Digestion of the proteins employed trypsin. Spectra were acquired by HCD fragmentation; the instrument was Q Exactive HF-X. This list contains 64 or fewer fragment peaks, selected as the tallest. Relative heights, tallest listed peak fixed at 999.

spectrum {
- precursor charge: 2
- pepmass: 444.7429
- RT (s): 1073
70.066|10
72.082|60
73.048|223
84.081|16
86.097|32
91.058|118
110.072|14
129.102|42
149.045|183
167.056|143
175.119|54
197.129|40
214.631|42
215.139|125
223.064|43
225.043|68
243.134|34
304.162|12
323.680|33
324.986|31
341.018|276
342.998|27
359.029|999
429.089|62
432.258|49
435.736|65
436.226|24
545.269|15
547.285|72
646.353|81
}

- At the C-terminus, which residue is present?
  That is arginine (R).

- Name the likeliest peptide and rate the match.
  EIVDKER, probability 0.99

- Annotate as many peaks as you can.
  V immonium at 72.082; K-NH3 immonium at 84.081; L/I immonium at 86.097; y1 at 175.119; a2 at 215.139; b2 at 243.134; y2 at 304.162; y5^2 at 323.680; y3 at 432.258; p-H2O^2 at 435.736; p-NH3^2 at 436.226; y4 at 547.285; y5 at 646.353

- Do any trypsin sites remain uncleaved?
  Count: 1. Location: after K5.

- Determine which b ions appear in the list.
  b2.